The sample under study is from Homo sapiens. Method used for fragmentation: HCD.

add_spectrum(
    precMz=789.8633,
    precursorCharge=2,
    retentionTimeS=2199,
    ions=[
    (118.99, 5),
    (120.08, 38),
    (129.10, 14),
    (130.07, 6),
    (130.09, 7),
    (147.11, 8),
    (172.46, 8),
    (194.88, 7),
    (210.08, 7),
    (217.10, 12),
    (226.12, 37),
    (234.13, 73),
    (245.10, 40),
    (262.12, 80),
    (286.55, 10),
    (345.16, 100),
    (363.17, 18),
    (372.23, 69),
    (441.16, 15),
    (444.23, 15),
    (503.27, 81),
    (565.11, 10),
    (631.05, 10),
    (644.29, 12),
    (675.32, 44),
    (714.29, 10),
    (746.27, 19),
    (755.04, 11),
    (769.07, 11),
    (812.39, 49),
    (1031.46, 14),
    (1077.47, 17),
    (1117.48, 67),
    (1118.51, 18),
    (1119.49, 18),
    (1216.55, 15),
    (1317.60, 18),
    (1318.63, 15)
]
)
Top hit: NFTVSSMHGDMPQK
Confidence: confident, 99%
PTMs: none
Chemical formula: C66H103N19O22S2
Mass error: +9.7 ppm
Bond coverage: 8 of 13
Protein match: Eukaryotic initiation factor 4A-III (EIF4A3, P38919)
Location: 301-314
Organism: Homo sapiens
Precursor neutral mass: 1577.712 Da
Order not shown by the fragments: N1-F2, S5-M7, G9-D10, P12-Q13
Peak annotations:
147.11  y1
372.23  y3
503.27  y4
675.32  y6
812.39  y7
1117.48  y10
1216.55  y11
1317.60  y12
262.12  b2
363.17  b3
129.10  y1-H2O
130.09  y1-NH3
245.10  b2-NH3
345.16  b3-H2O
444.23  b4-H2O
234.13  a2
226.12  internal PQ
441.16  internal MHGD
120.08  immonium F